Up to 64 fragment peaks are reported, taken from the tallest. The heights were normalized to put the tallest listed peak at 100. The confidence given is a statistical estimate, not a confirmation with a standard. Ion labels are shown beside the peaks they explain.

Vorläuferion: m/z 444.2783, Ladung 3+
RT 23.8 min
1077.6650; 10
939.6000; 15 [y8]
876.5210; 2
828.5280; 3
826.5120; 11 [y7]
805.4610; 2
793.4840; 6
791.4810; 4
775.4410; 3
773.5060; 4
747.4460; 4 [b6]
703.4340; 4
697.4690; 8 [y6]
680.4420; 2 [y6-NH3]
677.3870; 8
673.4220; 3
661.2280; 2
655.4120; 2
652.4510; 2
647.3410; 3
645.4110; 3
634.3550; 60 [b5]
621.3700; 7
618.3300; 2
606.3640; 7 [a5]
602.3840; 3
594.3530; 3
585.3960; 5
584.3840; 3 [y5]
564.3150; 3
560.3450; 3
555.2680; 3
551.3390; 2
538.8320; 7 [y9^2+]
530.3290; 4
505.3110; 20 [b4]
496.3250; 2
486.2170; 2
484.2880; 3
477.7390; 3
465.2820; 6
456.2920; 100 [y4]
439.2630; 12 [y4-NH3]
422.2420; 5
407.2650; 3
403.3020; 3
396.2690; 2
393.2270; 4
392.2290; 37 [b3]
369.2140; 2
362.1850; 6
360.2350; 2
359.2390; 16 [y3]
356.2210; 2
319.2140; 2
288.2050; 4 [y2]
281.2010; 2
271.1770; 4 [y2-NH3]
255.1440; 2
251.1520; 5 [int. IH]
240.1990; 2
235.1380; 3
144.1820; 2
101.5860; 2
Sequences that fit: {"[+27.9949]-LIHLEIKPAIR": 0.90}
Modifications: formylation on the N-terminus | Chemical formula: C62H107N17O15 | Theoretical neutral mass: 1329.8133 Da | Explained intensity: 66% | Bond coverage: 8 of 10 | From protein: Dual specificity mitogen-activated protein kinase kinase 1 (Map2k1, P31938) | Protein positions: 98-108 | Taxon: Mus musculus | Order not fixed by the main ion series: L1-I2, I10-R11

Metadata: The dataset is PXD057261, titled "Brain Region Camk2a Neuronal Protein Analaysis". The biological source of the sample is Mus musculus. Experimental condition: extract: BONCAT-labelled protein enrichment (DBCO beads). The proteins had been digested by trypsin. The instrument was timsTOF Pro.